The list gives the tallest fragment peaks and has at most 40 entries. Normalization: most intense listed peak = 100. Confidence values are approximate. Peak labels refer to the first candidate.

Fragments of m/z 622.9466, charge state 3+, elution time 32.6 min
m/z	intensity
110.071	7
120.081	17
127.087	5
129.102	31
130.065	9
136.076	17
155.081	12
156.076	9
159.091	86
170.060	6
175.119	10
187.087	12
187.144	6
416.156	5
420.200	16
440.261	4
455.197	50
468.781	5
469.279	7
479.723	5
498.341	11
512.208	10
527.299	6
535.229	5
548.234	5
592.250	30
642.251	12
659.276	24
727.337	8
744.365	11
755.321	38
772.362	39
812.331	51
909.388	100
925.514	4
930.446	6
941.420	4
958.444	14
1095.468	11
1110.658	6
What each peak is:
* 175.119 = y1
* 420.200 = y3
* 535.229 = y4
* 592.250 = y5
* 812.331 = y7
* 909.388 = y8
* 455.197 = y8 2+
* 1095.468 = y9
* 548.234 = y9 2+
* 512.208 = b5
* 659.276 = b6
* 772.362 = b7
* 958.444 = b8
* 479.723 = b8 2+
* 642.251 = b6-NH3
* 941.420 = b8-NH3
* 744.365 = a7
* 930.446 = a8
* 127.087 = internal PG-CO
* 155.081 = internal PG
* 416.156 = internal N[-17.0265]GNF
* 120.081 = Imm-F
* 136.076 = Imm-Y
* 159.091 = Imm-W
Best match: DKN[-17.0265]GNFIWPGYGDNMR
How sure: speculative
Competing matches: DKNGN[-17.0265]FIWPGYGDNMR, speculative
Same sequence; the site is what is uncertain.

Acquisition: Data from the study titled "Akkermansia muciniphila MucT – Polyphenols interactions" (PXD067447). organism=Akkermansia muciniphila ATCC BAA-835. Recorded for this sample: strain: MucT (ATCC BAA-835); material: cells; medium: basal medium; treatment: vehicle control; time: 21 h. The protease here was trypsin. How were the spectra acquired? On Orbitrap Exploris 480, using HCD.